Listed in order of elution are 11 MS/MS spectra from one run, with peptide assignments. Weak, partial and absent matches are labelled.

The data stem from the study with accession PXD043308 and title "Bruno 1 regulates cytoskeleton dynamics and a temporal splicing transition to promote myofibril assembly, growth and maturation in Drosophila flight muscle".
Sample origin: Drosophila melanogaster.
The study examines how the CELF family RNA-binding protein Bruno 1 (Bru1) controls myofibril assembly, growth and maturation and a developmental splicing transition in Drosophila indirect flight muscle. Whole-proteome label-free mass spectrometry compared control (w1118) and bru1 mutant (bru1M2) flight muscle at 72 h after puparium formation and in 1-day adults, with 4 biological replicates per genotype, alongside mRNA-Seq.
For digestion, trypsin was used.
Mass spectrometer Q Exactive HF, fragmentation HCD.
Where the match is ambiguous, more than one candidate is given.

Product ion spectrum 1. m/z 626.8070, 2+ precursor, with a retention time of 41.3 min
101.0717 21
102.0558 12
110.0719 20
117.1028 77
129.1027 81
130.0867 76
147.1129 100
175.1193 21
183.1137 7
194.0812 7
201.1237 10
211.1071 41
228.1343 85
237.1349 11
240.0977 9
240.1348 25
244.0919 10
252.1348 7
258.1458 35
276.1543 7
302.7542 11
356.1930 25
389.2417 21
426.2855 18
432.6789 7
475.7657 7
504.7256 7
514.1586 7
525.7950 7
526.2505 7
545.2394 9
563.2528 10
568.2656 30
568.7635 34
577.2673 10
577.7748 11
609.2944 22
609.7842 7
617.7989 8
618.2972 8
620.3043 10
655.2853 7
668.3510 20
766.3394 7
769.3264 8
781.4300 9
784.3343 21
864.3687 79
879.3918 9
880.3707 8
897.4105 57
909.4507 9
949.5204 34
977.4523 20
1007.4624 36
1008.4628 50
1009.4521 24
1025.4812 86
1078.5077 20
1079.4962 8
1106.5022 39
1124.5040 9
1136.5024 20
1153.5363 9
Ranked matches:
- VQQIEEDLEK + a sodium ion in place of a proton (+21.982 Da) (site open) (90%)
Protein's organism: Drosophila melanogaster; Precursor neutral mass: 1251.599 Da
Matched peaks: {"y1": 147.1129, "y2": 276.1543, "y3": 389.2417, "y4": 526.2505, "y5": 655.2853, "y6": 784.3343, "y7": 897.4105, "y8": 1025.4812, "y9": 1153.5363, "y9++": 577.2673, "b2": 228.1343, "b3": 356.1930, "b7": 864.3687, "b8": 977.4523, "b9": 1106.5022, "y1-H2O": 129.1027, "y1-NH3": 130.0867, "y2-H2O": 258.1458, "y7-H2O": 879.3918, "y8-H2O": 1007.4624, "y8-NH3": 1008.4628, "y8-NH3++": 504.7256, "y9-NH3": 1136.5024, "y9-H2O++": 568.2656, "y9-NH3++": 568.7635, "b2-NH3": 211.1071, "a9": 1078.5077, "parent-H2O++": 617.7989, "parent-NH3++": 618.2972, "immonium Q": 101.0717, "immonium E": 102.0558}

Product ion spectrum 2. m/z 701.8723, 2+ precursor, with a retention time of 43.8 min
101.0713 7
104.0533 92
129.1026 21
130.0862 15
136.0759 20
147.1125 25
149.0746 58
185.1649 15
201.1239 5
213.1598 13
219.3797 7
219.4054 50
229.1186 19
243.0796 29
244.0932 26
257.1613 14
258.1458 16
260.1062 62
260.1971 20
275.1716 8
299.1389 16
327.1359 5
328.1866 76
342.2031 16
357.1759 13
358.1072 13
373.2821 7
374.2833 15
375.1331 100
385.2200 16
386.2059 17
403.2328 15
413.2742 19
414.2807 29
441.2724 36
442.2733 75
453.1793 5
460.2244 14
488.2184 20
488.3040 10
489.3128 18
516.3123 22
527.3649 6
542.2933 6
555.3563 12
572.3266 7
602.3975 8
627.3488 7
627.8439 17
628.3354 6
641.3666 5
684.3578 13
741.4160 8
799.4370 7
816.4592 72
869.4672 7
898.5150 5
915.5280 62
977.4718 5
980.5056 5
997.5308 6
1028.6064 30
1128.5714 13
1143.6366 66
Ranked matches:
- MQDLVDK[+57.0215]LQQK (70%)
Precursor neutral mass: 1401.730 Da
Matched peaks: {"y1": 147.1125, "y2": 275.1716, "y3": 403.2328, "y4": 516.3123, "y6": 816.4592, "y7": 915.5280, "y8": 1028.6064, "y9": 1143.6366, "y9++": 572.3266, "b2": 260.1062, "b3": 375.1331, "b4": 488.2184, "b9": 1128.5714, "y1-H2O": 129.1026, "y1-NH3": 130.0862, "y2-H2O": 257.1613, "y2-NH3": 258.1458, "y3-H2O": 385.2200, "y3-NH3": 386.2059, "y6-NH3": 799.4370, "y10-H2O++": 627.3488, "y10-NH3++": 627.8439, "b2-NH3": 243.0796, "b3-NH3": 358.1072, "a4": 460.2244, "internal-LV-CO": 185.1649, "internal-DL-CO": 201.1239, "internal-LV": 213.1598, "internal-DL": 229.1186, "internal-QD": 244.0932, "internal-DLV": 328.1866, "internal-QDL": 357.1759, "internal-DK[+57.0215]LQ": 542.2933, "immonium Q": 101.0713, "immonium M": 104.0533}

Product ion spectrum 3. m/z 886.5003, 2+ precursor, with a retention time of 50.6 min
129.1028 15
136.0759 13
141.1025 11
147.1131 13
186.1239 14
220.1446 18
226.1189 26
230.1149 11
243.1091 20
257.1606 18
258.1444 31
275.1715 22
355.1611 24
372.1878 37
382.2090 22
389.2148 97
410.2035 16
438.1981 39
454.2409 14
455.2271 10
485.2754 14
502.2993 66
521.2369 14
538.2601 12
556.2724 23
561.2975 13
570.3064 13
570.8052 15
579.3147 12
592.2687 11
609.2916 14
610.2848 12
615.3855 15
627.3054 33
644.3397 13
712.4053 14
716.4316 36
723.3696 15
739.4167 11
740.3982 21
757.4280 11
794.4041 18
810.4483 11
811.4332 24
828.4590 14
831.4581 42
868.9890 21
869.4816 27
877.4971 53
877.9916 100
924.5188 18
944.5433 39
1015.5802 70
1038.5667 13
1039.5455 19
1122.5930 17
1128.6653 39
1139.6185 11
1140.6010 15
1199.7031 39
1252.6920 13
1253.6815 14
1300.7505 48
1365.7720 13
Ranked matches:
- QTGK[+57.0215]TALAIDTIINQK (75%)
Precursor neutral mass: 1770.986 Da
Matched peaks: {"y1": 147.1131, "y2": 275.1715, "y3": 389.2148, "y4": 502.2993, "y5": 615.3855, "y6": 716.4316, "y7": 831.4581, "y8": 944.5433, "y9": 1015.5802, "y10": 1128.6653, "y11": 1199.7031, "y12": 1300.7505, "b2": 230.1149, "b6": 644.3397, "b7": 757.4280, "b8": 828.4590, "b11++": 579.3147, "y1-H2O": 129.1028, "y2-H2O": 257.1606, "y2-NH3": 258.1444, "y3-NH3": 372.1878, "y4-NH3": 485.2754, "b4-H2O": 454.2409, "b4-NH3": 455.2271, "b5-NH3": 556.2724, "b6-NH3": 627.3054, "b7-H2O": 739.4167, "b7-NH3": 740.3982, "b8-H2O": 810.4483, "b8-NH3": 811.4332, "b9-NH3": 924.5188, "b10-H2O": 1038.5667, "b10-NH3": 1039.5455, "b11-H2O": 1139.6185, "b11-NH3": 1140.6010, "b11-H2O++": 570.3064, "b11-NH3++": 570.8052, "b12-H2O": 1252.6920, "b12-NH3": 1253.6815, "b13-H2O": 1365.7720, "parent-H2O++": 877.4971, "parent-NH3++": 877.9916, "internal-NQ": 243.1091}

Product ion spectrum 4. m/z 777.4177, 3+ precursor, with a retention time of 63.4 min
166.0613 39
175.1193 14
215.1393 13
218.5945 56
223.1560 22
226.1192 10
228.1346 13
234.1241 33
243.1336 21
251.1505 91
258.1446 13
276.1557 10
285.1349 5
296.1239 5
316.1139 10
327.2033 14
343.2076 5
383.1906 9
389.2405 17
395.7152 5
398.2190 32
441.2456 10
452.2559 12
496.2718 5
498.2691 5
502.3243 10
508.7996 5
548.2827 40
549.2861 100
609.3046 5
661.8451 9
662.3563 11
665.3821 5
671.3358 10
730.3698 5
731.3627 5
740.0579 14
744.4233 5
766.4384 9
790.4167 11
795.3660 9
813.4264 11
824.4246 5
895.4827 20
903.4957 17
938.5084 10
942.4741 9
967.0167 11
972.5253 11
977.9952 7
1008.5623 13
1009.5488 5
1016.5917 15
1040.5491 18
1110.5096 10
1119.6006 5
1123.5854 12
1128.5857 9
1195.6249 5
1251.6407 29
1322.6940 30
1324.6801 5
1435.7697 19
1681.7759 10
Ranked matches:
- IHFGPTGK[+57.0215]LAGADIETYLLEK (65%)
Precursor neutral mass: 2329.231 Da
Matched peaks: {"y2": 276.1557, "y3": 389.2405, "y4": 502.3243, "y5": 665.3821, "y6": 766.4384, "y9": 1123.5854, "y11": 1251.6407, "y17++": 938.5084, "y18++": 967.0167, "y19++": 1040.5491, "b2": 251.1505, "b3": 398.2190, "b8": 895.4827, "b9": 1008.5623, "b13": 1322.6940, "b13++": 661.8451, "b14": 1435.7697, "y2-H2O": 258.1446, "b9-NH3++": 496.2718, "b11-NH3": 1119.6006, "b16-H2O++": 824.4246, "a2": 223.1560, "internal-PTGK[+57.0215]": 441.2456}

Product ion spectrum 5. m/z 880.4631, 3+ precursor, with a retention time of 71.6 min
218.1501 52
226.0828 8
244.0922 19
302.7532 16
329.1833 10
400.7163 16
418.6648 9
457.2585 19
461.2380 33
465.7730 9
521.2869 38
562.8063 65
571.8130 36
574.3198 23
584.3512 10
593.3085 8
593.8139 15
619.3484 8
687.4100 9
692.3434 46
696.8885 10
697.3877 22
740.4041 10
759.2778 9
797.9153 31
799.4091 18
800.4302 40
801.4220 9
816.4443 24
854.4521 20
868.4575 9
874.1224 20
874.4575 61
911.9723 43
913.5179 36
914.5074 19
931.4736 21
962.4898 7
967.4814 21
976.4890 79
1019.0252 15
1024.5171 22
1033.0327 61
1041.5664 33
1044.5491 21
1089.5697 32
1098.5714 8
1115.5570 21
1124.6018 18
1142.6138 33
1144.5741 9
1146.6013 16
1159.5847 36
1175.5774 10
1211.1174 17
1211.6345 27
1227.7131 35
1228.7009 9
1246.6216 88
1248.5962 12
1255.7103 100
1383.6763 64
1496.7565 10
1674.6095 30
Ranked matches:
- RK[+58.0055]LESELQTLHSDLDELLNEAK (35%)
Precursor neutral mass: 2638.367 Da
Matched peaks: {"y2": 218.1501, "y4": 461.2380, "y5": 574.3198, "y6": 687.4100, "y7": 816.4443, "y8": 931.4736, "y9": 1044.5491, "y10": 1159.5847, "y11": 1246.6216, "y12": 1383.6763, "y12++": 692.3434, "y13": 1496.7565, "y14++": 799.4091, "b6": 801.4220, "b7": 914.5074, "b11++": 697.3877, "y3-H2O": 329.1833, "y18-H2O++": 1019.0252, "b17-H2O++": 1024.5171, "parent-H2O+++": 874.4575}

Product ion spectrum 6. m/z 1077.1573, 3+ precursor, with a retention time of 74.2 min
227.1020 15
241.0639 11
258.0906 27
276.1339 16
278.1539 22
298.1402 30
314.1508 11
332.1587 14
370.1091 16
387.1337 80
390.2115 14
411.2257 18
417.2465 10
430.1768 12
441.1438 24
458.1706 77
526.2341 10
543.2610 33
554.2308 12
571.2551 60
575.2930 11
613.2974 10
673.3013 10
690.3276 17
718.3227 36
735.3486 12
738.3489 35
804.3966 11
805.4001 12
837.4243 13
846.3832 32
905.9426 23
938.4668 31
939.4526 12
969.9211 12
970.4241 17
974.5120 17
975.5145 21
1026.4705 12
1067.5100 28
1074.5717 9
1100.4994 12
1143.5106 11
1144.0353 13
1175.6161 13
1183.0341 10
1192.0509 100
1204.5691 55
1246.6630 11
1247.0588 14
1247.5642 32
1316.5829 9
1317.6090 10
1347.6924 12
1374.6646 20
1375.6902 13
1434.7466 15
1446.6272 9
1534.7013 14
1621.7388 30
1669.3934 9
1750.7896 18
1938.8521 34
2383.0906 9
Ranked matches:
- C[+57.0215]PEALFQPSFLGM[+15.9949]EAC[+57.0215]GIHET[-18.0106]TYNSIMK (15%)
- C[+57.0215]PEALFQPSFLGM[+15.9949]EAC[+57.0215]GIHETT[-18.0106]YNSIMK (15%)
- C[+57.0215]PEALFQPSFLGM[+15.9949]EAC[+57.0215]GIHETTYNS[-18.0106]IMK (5%)
These differ only in where the modification sits.
Precursor neutral mass: 3228.450 Da
Matched peaks (first sequence): {"y2": 278.1539, "y8": 939.4526, "y17++": 970.4241, "y19++": 1100.4994, "b2": 258.0906, "b3": 387.1337, "b4": 458.1706, "b5": 571.2551, "b6": 718.3227, "b7": 846.3832, "y5-NH3": 575.2930, "y6-NH3": 738.3489, "y22-H2O++": 1247.5642, "a4": 430.1768, "a5": 543.2610, "a6": 690.3276, "internal-PEA": 298.1402, "internal-PSF-H2O": 314.1508, "internal-PSF": 332.1587, "internal-PEAL": 411.2257}

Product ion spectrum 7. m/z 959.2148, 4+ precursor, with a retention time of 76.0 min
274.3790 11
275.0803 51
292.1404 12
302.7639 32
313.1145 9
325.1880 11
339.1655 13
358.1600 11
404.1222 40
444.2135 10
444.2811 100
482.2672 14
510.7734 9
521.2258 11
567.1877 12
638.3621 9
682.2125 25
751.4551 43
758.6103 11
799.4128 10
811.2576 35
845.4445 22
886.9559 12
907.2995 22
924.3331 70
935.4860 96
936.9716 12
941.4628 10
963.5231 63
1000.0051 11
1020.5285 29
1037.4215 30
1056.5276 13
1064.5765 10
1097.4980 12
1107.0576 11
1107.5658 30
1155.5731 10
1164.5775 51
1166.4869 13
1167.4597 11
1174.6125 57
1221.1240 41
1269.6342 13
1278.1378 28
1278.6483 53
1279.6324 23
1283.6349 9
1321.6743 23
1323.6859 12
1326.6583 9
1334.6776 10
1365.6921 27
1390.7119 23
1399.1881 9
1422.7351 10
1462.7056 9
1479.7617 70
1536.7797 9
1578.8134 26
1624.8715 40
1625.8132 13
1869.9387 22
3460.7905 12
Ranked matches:
- NC[+57.0215]EYDELIEINLDTLEPH[+57.0215]VNGPFTPDLGHPISK (70%)
Precursor neutral mass: 3832.830 Da
Matched peaks: {"y4": 444.2811, "y6": 638.3621, "y7": 751.4551, "y9": 963.5231, "y9++": 482.2672, "y10": 1064.5765, "y13": 1365.6921, "y14": 1479.7617, "y15": 1578.8134, "y16++": 886.9559, "y17": 1869.9387, "y17++": 935.4860, "y18++": 1000.0051, "y19++": 1056.5276, "y20++": 1107.0576, "y21++": 1164.5775, "y22++": 1221.1240, "y23++": 1278.1378, "y24++": 1334.6776, "y25++": 1399.1881, "b2": 275.0803, "b3": 404.1222, "b4": 567.1877, "b5": 682.2125, "b6": 811.2576, "b7": 924.3331, "b8": 1037.4215, "b9": 1166.4869, "y14-NH3": 1462.7056, "y21-H2O++": 1155.5731, "y23-NH3++": 1269.6342, "y25-NH3++": 1390.7119, "y29-NH3++": 1625.8132, "b7-NH3": 907.2995, "internal-PH[+57.0215]": 292.1404, "internal-DEL": 358.1600, "internal-YDEL": 521.2258, "y23++ 13C": 1278.6483}

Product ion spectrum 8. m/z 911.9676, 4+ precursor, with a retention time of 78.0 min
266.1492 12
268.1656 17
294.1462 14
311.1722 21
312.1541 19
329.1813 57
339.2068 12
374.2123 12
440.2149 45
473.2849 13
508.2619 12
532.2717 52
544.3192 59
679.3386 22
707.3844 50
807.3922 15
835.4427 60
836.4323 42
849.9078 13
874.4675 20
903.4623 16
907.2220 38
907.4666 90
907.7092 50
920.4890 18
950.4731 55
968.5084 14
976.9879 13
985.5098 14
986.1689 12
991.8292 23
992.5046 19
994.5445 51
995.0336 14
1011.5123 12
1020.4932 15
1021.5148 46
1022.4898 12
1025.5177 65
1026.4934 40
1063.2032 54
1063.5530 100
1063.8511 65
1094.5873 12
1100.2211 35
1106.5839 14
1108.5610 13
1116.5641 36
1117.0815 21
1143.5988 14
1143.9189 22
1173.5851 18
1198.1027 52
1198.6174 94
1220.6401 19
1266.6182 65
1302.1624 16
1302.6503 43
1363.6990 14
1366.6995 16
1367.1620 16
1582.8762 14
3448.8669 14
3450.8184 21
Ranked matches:
- QSLQLTELQAHYEDVQRQLQATLDQYAVAQR via the M+1 peak (95%)
PTMs: none; Theoretical neutral mass: 3642.8390 Da; Protein's organism: Drosophila melanogaster; Precursor neutral mass: 3643.841 Da (M+1 peak)
Matched peaks: {"y3": 374.2123, "y4": 473.2849, "y5": 544.3192, "y6": 707.3844, "y7": 835.4427, "y8": 950.4731, "y9": 1063.5530, "y9++": 532.2717, "y12": 1363.6990, "y17++": 994.5445, "y19++": 1116.5641, "y20++": 1198.1027, "y21++": 1266.6182, "y22++": 1302.1624, "y25+++": 991.8292, "y26+++": 1025.5177, "y27+++": 1063.2032, "y29+++": 1143.5988, "b3": 329.1813, "b17++": 1020.4932, "b3-H2O": 311.1722, "b3-NH3": 312.1541, "b4-NH3": 440.2149, "b10-H2O": 1094.5873, "b17-H2O++": 1011.5123, "parent-H2O++++": 907.2220, "parent-NH3++++": 907.4666, "parent-NH3++++ 13C": 907.7092}

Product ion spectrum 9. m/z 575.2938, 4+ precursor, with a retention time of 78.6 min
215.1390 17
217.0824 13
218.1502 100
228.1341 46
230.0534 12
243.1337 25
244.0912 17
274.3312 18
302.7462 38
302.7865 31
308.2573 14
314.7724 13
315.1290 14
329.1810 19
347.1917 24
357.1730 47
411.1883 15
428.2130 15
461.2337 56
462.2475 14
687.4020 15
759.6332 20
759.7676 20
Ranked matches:
- LESELQTLHSDLDELLNEAK via the M+1 peak (90%)
PTMs: none; Theoretical neutral mass: 2296.1434 Da; Precursor neutral mass: 2297.146 Da (M+1 peak)
Matched peaks: {"y2": 218.1502, "y3": 347.1917, "y4": 461.2337, "y6": 687.4020, "b2": 243.1337, "y3-H2O": 329.1810, "a2": 215.1390, "internal-ES": 217.0824, "internal-LN": 228.1341, "internal-NE": 244.0912, "internal-NEA": 315.1290, "internal-LNE": 357.1730, "internal-LNEA": 428.2130}

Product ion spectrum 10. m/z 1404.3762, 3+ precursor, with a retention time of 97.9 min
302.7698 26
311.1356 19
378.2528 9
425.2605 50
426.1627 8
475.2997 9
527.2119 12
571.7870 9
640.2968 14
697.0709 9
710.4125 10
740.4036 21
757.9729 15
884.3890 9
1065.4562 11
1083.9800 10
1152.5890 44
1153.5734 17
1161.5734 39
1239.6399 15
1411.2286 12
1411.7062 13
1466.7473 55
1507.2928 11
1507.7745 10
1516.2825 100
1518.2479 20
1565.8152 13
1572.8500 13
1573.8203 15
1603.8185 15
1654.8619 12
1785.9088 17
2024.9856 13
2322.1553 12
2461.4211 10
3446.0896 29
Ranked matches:
- YFTDLFDYLPLTALVDGQIFC[+57.0215]LHGGLSPSIDSLDHIR via the M+2 peak (90%)
PTMs: carbamidomethylation on C21; Theoretical neutral mass: 4208.0929 Da; Protein's organism: Drosophila melanogaster; Precursor neutral mass: 4210.107 Da (M+2 peak)
Matched peaks: {"y3": 425.2605, "y6": 740.4036, "y10": 1152.5890, "y11": 1239.6399, "y14": 1466.7473, "y15": 1603.8185, "y21": 2322.1553, "y21++": 1161.5734, "y26++": 1411.2286, "y28++": 1516.2825, "y29++": 1572.8500, "b2": 311.1356, "b4": 527.2119, "b5": 640.2968, "b8": 1065.4562, "y28-H2O++": 1507.2928, "y28-NH3++": 1507.7745, "b7-H2O": 884.3890, "internal-FDY": 426.1627}

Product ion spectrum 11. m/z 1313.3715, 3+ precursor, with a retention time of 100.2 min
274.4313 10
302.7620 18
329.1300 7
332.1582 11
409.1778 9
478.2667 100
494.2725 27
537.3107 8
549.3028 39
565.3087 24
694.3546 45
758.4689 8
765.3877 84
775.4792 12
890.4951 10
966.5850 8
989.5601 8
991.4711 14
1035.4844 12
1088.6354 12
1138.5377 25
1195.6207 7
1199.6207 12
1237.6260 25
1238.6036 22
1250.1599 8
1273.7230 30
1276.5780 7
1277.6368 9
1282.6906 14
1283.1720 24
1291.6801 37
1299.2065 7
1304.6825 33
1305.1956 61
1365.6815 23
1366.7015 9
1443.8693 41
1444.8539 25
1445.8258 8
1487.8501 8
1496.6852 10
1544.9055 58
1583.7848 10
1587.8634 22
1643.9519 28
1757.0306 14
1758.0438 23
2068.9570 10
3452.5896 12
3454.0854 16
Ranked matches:
- TAAIHAEAPEFVQMSVEQEILVTGIK[+57.0215]VVDLLAPYAK (70%)
Precursor neutral mass: 3937.093 Da
Matched peaks: {"y4": 478.2667, "y5": 549.3028, "y7": 775.4792, "y8": 890.4951, "y9": 989.5601, "y10": 1088.6354, "y13": 1443.8693, "y14": 1544.9055, "y15": 1643.9519, "y16": 1757.0306, "b5": 494.2725, "b6": 565.3087, "b7": 694.3546, "b8": 765.3877, "b10": 991.4711, "b11": 1138.5377, "b12": 1237.6260, "b13": 1365.6815, "b19": 2068.9570, "a6": 537.3107, "internal-APY": 332.1582, "y16 13C": 1758.0438}